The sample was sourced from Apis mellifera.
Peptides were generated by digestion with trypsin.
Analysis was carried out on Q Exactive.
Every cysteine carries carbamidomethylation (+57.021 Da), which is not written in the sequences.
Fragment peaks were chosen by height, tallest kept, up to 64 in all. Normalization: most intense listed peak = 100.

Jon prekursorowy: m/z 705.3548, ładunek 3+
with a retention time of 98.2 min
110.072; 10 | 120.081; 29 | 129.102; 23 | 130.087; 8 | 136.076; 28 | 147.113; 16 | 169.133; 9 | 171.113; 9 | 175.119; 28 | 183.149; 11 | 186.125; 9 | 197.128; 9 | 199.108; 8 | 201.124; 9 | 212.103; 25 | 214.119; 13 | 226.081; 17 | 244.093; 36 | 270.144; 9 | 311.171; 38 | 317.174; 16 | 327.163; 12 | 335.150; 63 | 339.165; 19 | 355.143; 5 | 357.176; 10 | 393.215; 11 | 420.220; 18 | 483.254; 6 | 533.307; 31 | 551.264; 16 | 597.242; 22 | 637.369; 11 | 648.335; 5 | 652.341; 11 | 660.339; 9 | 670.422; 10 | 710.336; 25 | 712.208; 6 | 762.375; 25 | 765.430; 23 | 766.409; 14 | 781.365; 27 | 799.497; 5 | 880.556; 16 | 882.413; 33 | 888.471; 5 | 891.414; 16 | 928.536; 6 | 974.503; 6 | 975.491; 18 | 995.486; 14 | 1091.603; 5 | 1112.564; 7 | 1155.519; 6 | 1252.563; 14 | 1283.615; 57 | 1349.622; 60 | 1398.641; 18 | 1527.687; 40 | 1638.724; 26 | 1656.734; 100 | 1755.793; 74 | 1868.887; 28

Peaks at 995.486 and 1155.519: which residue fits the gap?
The gap is 160.033, which matches cysteine (C) with carbamidomethylation, residue mass 160.031.

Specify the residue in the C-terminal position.
Arginine, R.

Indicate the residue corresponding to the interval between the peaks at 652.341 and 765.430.
Gap: 113.089 | Match: leucine or isoleucine (L/I) | Residue mass: 113.084

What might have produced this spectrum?
* GGVQPNVIPPCLTAIFDCR	secure, 99%

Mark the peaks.
imm. F	120.081
y1	175.119
a3	186.125
b3	214.119
PNV internal	311.171
y2	335.150
PPC internal	355.143
y4	597.242
b7	652.341
y5	710.336
b8	765.430
y6	781.365
y7	882.413
y8	995.486
y9	1155.519
y10	1252.563
y11	1349.622

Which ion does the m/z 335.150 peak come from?
Peak m/z 335.150 -> y2: the last 2 residues (CR), charge 1+.

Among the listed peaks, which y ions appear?
y1, y2, y4, y5, y6, y7, y8, y9, y10 and y11.

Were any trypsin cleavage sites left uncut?
Count: 0.